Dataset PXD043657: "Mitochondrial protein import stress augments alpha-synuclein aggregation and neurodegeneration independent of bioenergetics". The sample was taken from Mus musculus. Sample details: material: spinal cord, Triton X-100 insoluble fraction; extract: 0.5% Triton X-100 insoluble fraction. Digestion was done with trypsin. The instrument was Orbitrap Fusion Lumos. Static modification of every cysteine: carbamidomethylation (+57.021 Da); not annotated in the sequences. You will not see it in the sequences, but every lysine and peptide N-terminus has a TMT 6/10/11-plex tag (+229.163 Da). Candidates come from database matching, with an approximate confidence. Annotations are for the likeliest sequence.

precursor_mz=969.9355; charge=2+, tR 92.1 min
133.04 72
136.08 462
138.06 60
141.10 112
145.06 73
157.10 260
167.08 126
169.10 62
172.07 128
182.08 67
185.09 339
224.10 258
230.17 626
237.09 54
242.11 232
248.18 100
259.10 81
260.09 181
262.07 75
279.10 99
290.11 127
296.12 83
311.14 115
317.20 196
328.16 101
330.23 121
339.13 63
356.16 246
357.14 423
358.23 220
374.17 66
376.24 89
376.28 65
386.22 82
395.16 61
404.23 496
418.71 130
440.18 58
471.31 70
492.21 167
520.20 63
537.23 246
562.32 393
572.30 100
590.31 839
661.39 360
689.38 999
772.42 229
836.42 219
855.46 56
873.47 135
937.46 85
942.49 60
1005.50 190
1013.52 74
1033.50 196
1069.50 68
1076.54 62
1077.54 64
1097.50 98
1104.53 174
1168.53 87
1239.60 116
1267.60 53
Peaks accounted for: 133.04 immonium C(cam), 136.08 immonium Y, 141.10 internal AP-CO, 145.06 internal SG, 157.10 internal PS-CO, 167.08 internal PS-H2O, 169.10 internal AP, 172.07 internal GN, 182.08 y1, 185.09 internal PS, 224.10 internal PSG-H2O, 230.17 whole tag, 242.11 internal PSG, 259.10 internal SGN, 279.10 y2-NH3, 296.12 y2, 317.20 b1, 356.16 internal PSGN, 376.24 a2, 386.22 b2-H2O, 404.23 b2, 440.18 y4, 520.20 y5-NH3, 537.23 y5, 562.32 a3, 572.30 b3-H2O, 590.31 b3, 661.39 a4, 689.38 b4, 772.42 b5-CH4SO, 836.42 b5, 873.47 b6-CH4SO, 937.46 b6, 1033.50 b7-CH4SO, 1069.50 a7, 1097.50 b7, 1104.53 b8-CH4SO, 1168.53 b8, 1267.60 b9-CH4SO
Leading candidate: SSWVM[Oxidation]TCAYAPSGNY
Est. probability: 99%
Modifications: oxidation on M5
Mass error: +3.8 ppm
Matched intensity: 75%
Bond coverage: 12 of 14
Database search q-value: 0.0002
Measured neutral mass: 1937.856 Da
Peptide ends: one end was not made by the enzyme